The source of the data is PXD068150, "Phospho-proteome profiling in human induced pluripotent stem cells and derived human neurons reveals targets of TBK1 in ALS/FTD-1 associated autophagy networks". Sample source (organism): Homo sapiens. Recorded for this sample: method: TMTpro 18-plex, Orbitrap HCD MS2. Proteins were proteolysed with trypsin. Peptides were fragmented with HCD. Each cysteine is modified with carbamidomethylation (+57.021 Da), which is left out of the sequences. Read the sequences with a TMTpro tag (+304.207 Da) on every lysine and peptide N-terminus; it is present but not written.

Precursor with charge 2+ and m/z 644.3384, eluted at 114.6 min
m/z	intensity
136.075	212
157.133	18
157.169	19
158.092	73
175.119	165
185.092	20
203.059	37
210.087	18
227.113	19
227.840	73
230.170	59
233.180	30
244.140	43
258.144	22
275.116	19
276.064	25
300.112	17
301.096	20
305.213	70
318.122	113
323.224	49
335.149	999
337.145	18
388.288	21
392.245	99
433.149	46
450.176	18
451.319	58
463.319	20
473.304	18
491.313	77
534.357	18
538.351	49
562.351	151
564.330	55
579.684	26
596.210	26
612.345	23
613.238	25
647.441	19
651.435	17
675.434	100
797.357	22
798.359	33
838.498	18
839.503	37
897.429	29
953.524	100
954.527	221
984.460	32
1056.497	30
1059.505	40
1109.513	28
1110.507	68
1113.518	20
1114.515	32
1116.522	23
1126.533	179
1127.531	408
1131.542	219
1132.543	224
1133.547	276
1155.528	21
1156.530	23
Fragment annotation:
mz,ion
136.075,Imm-Y
158.092,y1-NH3
175.119,y1
276.064,internal DC
305.213,whole tag
318.122,y2-NH3
335.149,y2
392.245,b1
433.149,y3-NH3
450.176,y3
463.319,a2
473.304,b2-H2O
491.313,b2
534.357,a3
562.351,b3
596.210,y4-NH3
613.238,y4
647.441,a4
675.434,b4
797.357,y6
838.498,b5
953.524,b6
Match: SVALYDCR
Estimated confidence: confident, 99%
Other contenders: none
Modifications: only the fixed ones
Mass error: +0.7 ppm
Explained intensity: 47%
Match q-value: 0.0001
Protein's organism: Homo sapiens
Observed mass: 1286.662 Da
Residues the ladder does not order: none